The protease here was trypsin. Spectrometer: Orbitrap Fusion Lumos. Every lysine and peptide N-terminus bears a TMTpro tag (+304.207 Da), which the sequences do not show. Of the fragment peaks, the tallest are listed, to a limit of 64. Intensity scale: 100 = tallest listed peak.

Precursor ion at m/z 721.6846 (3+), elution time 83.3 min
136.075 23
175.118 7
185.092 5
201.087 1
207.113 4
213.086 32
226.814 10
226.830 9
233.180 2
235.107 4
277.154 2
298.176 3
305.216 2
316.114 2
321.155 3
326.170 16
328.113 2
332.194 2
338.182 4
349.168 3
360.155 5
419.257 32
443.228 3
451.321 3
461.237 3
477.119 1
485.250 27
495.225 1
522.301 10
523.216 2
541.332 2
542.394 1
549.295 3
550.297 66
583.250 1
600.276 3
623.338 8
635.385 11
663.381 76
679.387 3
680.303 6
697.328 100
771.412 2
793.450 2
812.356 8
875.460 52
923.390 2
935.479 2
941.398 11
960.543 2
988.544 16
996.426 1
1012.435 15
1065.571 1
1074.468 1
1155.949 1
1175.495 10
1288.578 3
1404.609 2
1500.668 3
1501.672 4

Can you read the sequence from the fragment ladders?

In neutral form, the 3+ precursor at m/z 721.6846 has a mass of 2162.032 Da.

y series read C-terminus first; origin at water plus a proton (19.018):
y1 175.118: +156.100 = R
y2 338.182: +163.064 = Y
y3 485.250: +147.068 = F
y4 600.276: +115.026 = D
y5 697.328: +97.052 = P
y6 812.356: +115.028 = D
y7 941.398: +129.042 = E
y8 1012.435: +71.037 = A
y9 1175.495: +163.060 = Y
y10 1288.578: +113.083 = L/I
y12 1500.668: +212.090 = a gap, perhaps D + P
From the final y ion to the full peptide (MH+): 662.37 = a stretch that the mass alone does not identify

b ions: N-terminus first, starting mass one proton (1.007):
b1 419.257: +418.250 = N with the terminal +304.21
b2 550.297: +131.040 = M
b3 663.381: +113.084 = L/I
b5 875.460: +212.079 = a gap, perhaps D + P
b6 988.544: +113.084 = L/I

These singly charged ions give only part of the sequence: NML(212.079 Da)LYAEDPDFYR. Mass does not tell L from I, so L stands for either.

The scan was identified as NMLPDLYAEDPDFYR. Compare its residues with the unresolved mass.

Gap 212.079 -> PD (212.080)
The whole peptide comes to 2162.031 Da, against 2162.032 measured.

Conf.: 99%
Ion assignments: 136.08: imm(Y); 175.12: y1; 185.09: PD-CO internal; 201.09: AE internal; 207.11: YA-CO internal; 213.09: PD internal; 235.11: YA internal; 277.15: LY internal; 305.22: intact tag; 316.11: AED internal; 321.16: y2-NH3; 326.17: LPD internal; 328.11: DPD internal; 338.18: y2; 349.17: y5^2; 360.16: PDF internal; 419.26: b1; 485.25: y3; 522.30: a2; 523.22: PDFY internal; 550.30: b2; 583.25: y4-NH3; 600.28: y4; 635.39: a3; 663.38: b3; 680.30: y5-NH3; 697.33: y5; 812.36: y6; 875.46: b5; 923.39: y7-H2O; 941.40: y7; 960.54: a6; 988.54: b6; 1012.44: y8; 1175.50: y9; 1288.58: y10; 1500.67: y12; 1501.67: y12 iso1